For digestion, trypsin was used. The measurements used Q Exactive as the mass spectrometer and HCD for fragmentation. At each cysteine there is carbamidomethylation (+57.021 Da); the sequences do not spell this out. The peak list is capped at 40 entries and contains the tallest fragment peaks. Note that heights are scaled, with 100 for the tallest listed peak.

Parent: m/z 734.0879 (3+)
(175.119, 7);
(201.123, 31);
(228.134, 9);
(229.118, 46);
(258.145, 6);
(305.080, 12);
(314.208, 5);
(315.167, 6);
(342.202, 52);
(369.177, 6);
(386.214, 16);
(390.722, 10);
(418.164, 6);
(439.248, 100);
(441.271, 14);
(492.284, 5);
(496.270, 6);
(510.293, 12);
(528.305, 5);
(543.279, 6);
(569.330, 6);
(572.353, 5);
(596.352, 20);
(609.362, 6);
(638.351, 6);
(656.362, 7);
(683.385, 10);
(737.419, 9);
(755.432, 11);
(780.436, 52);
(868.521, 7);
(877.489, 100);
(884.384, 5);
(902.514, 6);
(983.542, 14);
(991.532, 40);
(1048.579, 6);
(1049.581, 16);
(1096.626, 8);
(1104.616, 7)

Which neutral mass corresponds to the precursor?
Multiplying (m/z − 1.00728) by 3 gives a neutral mass of 2199.242 Da.

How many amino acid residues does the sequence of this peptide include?
It contains 20 residues.

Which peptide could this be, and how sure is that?
1. DLLVQSVLDLINPPSPLPNR	high, 90%

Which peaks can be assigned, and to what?
175.119 y1; 201.123 a2; 228.134 int(VQ); 229.118 b2; 314.208 a3; 315.167 int(VQS); 342.202 b3; 386.214 y3; 390.722 y7²⁺; 439.248 y8²⁺; 441.271 b4; 492.284 int(PPSPL); 496.270 y9²⁺; 569.330 b5; 596.352 y5; 638.351 b6-H2O; 656.362 b6; 683.385 y6; 737.419 b7-H2O; 755.432 b7; 780.436 y7; 868.521 b8; 877.489 y8; 983.542 b9; 991.532 y9; 1096.626 b10; 1104.616 y10

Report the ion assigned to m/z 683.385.
m/z 683.385 corresponds to y6, i.e. the last 6 residues (SPLPNR), charge 1+.

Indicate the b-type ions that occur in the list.
b2, b3, b4, b5, b6, b7, b8, b9 and b10.